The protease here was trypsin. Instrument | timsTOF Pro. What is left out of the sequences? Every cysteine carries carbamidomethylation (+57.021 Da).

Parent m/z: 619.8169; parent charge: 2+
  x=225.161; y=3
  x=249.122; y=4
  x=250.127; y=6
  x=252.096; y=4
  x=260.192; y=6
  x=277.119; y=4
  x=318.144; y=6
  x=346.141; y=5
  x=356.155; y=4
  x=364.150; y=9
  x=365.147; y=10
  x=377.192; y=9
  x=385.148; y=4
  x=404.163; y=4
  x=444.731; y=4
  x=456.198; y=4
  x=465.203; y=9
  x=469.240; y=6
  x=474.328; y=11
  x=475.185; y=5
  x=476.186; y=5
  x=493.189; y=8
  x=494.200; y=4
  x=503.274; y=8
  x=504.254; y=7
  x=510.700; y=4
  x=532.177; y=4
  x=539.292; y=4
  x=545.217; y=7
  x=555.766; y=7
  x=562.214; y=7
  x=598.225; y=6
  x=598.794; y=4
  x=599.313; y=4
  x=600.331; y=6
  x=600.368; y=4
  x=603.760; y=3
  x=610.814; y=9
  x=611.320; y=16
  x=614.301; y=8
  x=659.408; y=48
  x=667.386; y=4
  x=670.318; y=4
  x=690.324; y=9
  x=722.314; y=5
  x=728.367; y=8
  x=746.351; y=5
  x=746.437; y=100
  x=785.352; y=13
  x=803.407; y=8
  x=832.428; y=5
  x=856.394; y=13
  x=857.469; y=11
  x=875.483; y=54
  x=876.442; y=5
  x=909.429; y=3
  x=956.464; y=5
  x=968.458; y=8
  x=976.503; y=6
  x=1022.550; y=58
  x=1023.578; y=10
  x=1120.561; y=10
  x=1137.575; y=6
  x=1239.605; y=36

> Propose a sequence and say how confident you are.
#1 TDFESGQTILK: confident, 99%

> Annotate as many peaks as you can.
y_7 at 746.437; y_9 at 1022.550; y_8 at 875.483; y_6 at 659.408; y_4 at 474.328; y_8-H2O at 857.469; y_10-NH3 at 1120.561; b_3 at 364.150; precursor-H2O²⁺ at 610.814; b_4 at 493.189; b_5-H2O at 562.214; y_10 at 1137.575; b_3-H2O at 346.141; b_4-H2O at 475.185; int. FE at 277.119; int. FE-CO at 249.122

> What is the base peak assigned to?
m/z 746.437 is identified as y_7, representing the last 7 residues (SGQTILK), charge 1+.

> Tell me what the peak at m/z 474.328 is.
The signal at m/z 474.328 corresponds to y_4, namely the last 4 residues (TILK), charge 1+.